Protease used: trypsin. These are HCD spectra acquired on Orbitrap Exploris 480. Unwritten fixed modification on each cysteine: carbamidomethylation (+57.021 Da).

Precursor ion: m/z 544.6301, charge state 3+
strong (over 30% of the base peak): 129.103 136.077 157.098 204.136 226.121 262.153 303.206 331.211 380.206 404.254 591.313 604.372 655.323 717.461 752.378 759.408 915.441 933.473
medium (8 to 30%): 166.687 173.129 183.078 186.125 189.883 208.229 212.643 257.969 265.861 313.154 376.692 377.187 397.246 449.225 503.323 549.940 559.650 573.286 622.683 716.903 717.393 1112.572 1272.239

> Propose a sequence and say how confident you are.
AQSRPDPYLTVTVGK - 99%

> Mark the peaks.
mz,ion
129.10,y1-H2O
136.08,immonium Y
157.10,VG internal
183.08,b2-NH3
186.13,y2-H2O
204.14,y2
303.21,y3
376.69,b7 2+
404.25,y4
503.32,y5
604.37,y6
655.32,b6
716.90,y13 2+
717.46,y7
752.38,b7
915.44,b8

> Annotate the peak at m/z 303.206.
For m/z 303.206, the assignment is y3: the last 3 residues (VGK), charge 1+.

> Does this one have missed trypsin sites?
Count: 0.

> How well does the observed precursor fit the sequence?
Computed m/z 544.6299, giving +0.4 ppm error.